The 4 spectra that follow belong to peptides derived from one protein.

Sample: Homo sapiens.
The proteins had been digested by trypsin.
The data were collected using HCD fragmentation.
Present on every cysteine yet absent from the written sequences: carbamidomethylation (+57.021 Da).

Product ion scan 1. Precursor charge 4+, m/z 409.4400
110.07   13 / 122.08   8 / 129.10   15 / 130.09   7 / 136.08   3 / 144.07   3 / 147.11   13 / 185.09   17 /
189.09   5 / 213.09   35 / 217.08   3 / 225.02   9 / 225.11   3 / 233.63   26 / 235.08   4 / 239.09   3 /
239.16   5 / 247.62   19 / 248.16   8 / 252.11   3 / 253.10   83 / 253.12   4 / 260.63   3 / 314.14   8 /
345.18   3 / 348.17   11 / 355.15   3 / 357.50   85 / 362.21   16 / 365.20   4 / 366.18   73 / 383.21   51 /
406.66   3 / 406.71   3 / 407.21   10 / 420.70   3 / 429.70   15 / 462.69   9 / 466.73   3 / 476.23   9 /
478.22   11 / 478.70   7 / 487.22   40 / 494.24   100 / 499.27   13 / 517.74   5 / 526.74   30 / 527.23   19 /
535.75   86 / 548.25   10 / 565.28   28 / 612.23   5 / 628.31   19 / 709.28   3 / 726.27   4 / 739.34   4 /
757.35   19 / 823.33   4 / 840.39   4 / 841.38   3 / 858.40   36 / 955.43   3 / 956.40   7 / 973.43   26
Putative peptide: DHLQAPDTEEHNTK, probability 90%
Peak identities: H immonium (110.07); y1-H2O (129.10); y1-NH3 (130.09); y1 (147.11); int. PD-CO (185.09); int. DT-CO (189.09); int. PD (213.09); int. DT (217.08); b2-H2O (235.08); b4^2+ (247.62); y2 (248.16); int. HN (252.11); b2 (253.10); y6^3+ (253.12); int. PDT (314.14); y3-NH3 (345.18); b3-H2O (348.17); y9^3+ (357.50); y3 (362.21); b3 (366.18); y7-H2O^2+ (420.70); y7^2+ (429.70); b4-H2O (476.23); y8-NH3^2+ (478.70); y8^2+ (487.22); b4 (494.24); y4 (499.27); y9-H2O^2+ (526.74); y9-NH3^2+ (527.23); y9^2+ (535.75); b5-NH3 (548.25); b5 (565.28); y5 (628.31); int. PDTEEH (709.28); y6-H2O (739.34); y6 (757.35); y7-H2O (840.39); y7-NH3 (841.38); y7 (858.40); y8-NH3 (956.40); y8 (973.43)

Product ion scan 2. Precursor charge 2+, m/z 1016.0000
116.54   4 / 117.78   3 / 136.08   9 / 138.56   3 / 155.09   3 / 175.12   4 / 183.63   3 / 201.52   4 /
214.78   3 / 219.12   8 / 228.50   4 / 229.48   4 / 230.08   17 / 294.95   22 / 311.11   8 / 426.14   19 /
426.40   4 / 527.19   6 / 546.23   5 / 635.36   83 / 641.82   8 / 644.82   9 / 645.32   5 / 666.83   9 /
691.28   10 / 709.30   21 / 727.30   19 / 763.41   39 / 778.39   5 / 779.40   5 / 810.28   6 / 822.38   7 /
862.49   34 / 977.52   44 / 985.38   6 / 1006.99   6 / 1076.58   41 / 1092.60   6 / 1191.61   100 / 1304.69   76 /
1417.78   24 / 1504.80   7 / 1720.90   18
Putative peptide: YM[+15.9949]DTSLIDVDVQPTYVR, probability 99%
Peak identities: Y immonium (136.08); y1 (175.12); b2 (311.11); b3 (426.14); b4 (527.19); y5 (635.36); b6-H2O (709.30); b6 (727.30); y6 (763.41); b7-H2O (822.38); y7 (862.49); y8 (977.52); precursor-H2O^2+ (1006.99); y9 (1076.58); y10 (1191.61); y11 (1304.69); y12 (1417.78); y13 (1504.80); y15 (1720.90)

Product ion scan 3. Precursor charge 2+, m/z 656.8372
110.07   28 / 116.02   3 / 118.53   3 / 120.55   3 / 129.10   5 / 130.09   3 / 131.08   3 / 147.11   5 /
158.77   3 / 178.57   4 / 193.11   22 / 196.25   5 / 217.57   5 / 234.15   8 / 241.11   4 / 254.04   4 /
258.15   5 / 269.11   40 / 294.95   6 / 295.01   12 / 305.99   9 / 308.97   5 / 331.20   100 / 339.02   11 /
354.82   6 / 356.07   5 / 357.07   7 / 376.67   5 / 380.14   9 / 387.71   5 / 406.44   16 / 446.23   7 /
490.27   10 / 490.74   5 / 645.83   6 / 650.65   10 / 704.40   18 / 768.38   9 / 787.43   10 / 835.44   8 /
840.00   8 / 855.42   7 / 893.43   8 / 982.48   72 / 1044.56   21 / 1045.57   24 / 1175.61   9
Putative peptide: HMEKLEVDPSK, probability 99%
Peak identities: H immonium (110.07); y1-H2O (129.10); y1-NH3 (130.09); y1 (147.11); y2 (234.15); a2 (241.11); int. EK (258.15); b2 (269.11); y3 (331.20); b3-H2O (380.14); y4 (446.23); b6 (768.38); y7 (787.43); b8 (982.48); y9 (1044.56); y9 M+1 (1045.57); y10 (1175.61)

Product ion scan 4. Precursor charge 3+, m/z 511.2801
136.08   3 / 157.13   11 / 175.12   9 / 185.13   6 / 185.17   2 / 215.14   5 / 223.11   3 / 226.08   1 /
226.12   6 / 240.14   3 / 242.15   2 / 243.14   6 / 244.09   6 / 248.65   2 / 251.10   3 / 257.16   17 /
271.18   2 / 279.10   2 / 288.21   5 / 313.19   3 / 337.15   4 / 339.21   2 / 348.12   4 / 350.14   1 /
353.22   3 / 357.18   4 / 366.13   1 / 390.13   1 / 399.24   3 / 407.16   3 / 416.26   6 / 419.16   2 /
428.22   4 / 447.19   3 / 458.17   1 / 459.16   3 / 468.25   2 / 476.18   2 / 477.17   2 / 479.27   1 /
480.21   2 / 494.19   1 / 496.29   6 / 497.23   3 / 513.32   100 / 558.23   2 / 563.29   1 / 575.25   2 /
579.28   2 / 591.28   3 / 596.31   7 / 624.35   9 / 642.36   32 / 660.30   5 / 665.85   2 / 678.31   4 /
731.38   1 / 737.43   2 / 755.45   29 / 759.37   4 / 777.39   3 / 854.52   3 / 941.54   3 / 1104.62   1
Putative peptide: ALQDYSVIEPQIR, probability 99%
Peak identities: Y immonium (136.08); a2 (157.13); y1 (175.12); b2 (185.13); int. IE-CO (215.14); int. YS-CO (223.11); int. PQ (226.12); int. LQ (242.15); int. IE (243.14); int. QD (244.09); y4-NH3^2+ (248.65); int. YS (251.10); y4^2+ (257.16); y2-NH3 (271.18); int. DY (279.10); y2 (288.21); b3 (313.19); int. PQI (339.21); int. DYS-H2O (348.12); int. LQD (357.18); int. DYS (366.13); y3-NH3 (399.24); int. QDY (407.16); y3 (416.26); b4 (428.22); int. IEPQ (468.25); int. QDYS (494.19); y4-NH3 (496.29); y4 (513.32); a5 (563.29); b5 (591.28); y5-H2O (624.35); y5 (642.36); b6-H2O (660.30); b6 (678.31); y6-H2O (737.43); y6 (755.45); b7-H2O (759.37); b7 (777.39); y7 (854.52); y8 (941.54); y9 (1104.62)

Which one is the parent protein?
Dynein axonemal assembly factor 11 (DNAAF11, Q86X45).

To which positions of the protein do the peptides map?
ALQDYSVIEPQIR (158-170), DHLQAPDTEEHNTK (225-238), YMDTSLIDVDVQPTYVR (326-342), HMEKLEVDPSK (412-422).

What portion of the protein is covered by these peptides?
Of 466 residues, they cover 55 (12%).